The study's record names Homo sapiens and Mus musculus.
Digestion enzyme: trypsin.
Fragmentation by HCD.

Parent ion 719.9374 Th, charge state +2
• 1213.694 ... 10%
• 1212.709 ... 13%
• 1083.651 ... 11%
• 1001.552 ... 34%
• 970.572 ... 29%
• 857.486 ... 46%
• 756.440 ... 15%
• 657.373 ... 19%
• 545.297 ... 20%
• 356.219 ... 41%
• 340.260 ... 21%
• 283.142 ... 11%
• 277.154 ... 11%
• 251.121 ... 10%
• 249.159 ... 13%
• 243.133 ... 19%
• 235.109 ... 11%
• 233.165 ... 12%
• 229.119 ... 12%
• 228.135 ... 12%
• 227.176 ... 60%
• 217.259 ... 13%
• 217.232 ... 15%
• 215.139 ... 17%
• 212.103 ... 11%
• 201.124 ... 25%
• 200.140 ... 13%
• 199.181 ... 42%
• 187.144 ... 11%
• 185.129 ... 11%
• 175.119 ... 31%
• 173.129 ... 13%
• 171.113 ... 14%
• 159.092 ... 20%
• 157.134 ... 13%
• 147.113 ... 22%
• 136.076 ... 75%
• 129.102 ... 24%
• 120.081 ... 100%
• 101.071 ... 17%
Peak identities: 657.373 (y6), 756.440 (y7), 857.486 (y8), 970.572 (y9), 1083.651 (y10), 1212.709 (y11), 227.176 (b2), 356.219 (b3), 171.113 (y2-H2O), 199.181 (a2), 283.142 (internal PNA)
Top hit: ILELLTVTRPNAV (confidence 99%)
Mods: none; Molecular formula: C65H115N17O19; Intensity explained: 33%; Bond coverage: 6 of 12; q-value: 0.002